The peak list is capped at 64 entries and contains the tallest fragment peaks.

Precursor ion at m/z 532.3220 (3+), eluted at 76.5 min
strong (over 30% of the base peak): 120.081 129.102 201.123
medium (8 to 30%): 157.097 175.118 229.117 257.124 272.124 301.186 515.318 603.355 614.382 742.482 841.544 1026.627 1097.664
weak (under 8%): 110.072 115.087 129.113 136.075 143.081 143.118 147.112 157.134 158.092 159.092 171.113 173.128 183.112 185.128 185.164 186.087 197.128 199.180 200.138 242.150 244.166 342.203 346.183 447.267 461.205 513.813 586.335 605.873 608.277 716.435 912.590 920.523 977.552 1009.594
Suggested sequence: GVDILANAVKVTLGPK (firm, 99%)
Mods: none; Theoretical neutral mass: 1593.9454 Da; Mass error: -0.8 ppm; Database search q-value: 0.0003; Residues the ladder does not order: G1-V2, T12-L13
Annotation: 147.112 [y1]; 244.166 [y2]; 301.186 [y3]; 515.318 [y5]; 614.382 [y6]; 742.482 [y7]; 841.544 [y8]; 912.590 [y9]; 1026.627 [y10]; 513.813 [y10^2]; 1097.664 [y11]; 605.873 [y12^2]; 157.097 [b2]; 272.124 [b3]; 1009.594 [y10-NH3]; 129.102 [a2]; 143.118 [int(AV-CO)]; 157.134 [int(LA-CO)]; 158.092 [int(AN-CO)]; 171.113 [int(AV)]; 173.128 [int(VT-CO)]; 183.112 [int(VT-H2O)]; 185.128 [int(LA)]; 186.087 [int(AN)]; 201.123 [int(VT)]; 229.117 [int(DI)]; 257.124 [int(ANA)]; 342.203 [int(DIL)]

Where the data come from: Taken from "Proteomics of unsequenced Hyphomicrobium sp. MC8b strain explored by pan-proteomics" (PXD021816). The sample is from Hyphomicrobium sp. MC8b. Sample details: strain: MC8b; material: cells; medium: mineral minimal medium; time: exponential phase; genome: PRJEB40967. The peptides result from digestion with trypsin. Run on Q Exactive HF.